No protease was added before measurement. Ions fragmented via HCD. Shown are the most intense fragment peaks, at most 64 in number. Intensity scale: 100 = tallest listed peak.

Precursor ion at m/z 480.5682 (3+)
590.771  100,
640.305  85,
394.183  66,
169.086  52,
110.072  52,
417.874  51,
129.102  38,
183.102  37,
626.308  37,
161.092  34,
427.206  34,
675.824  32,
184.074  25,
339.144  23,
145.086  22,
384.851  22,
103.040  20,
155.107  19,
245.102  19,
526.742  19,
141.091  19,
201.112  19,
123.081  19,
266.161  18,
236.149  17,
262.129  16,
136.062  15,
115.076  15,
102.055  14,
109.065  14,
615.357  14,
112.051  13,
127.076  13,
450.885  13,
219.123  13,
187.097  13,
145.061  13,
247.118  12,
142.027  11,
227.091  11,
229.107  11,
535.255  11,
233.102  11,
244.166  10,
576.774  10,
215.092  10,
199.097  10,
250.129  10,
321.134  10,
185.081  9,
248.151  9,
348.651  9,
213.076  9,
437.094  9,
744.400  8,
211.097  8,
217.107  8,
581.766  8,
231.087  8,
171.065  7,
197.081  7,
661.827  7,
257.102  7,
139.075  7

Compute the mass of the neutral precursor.
A neutral mass of 1438.683 Da follows from (m/z − 1.00728) × 3.

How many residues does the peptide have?
Residues: 13.

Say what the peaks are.
y2 161.092, y6 615.357, y7 744.400, b2 266.161, b6^2 348.651, b9^2 526.742, b10^2 590.771, b11^2 640.305, b12^2 675.824, b2-H2O 248.151, b4-NH3^2 211.097, b10-H2O^2 581.766, imm(E) 102.055, imm(H) 110.072

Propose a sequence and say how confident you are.
  HKDGEEEARQVAA	firm, 98%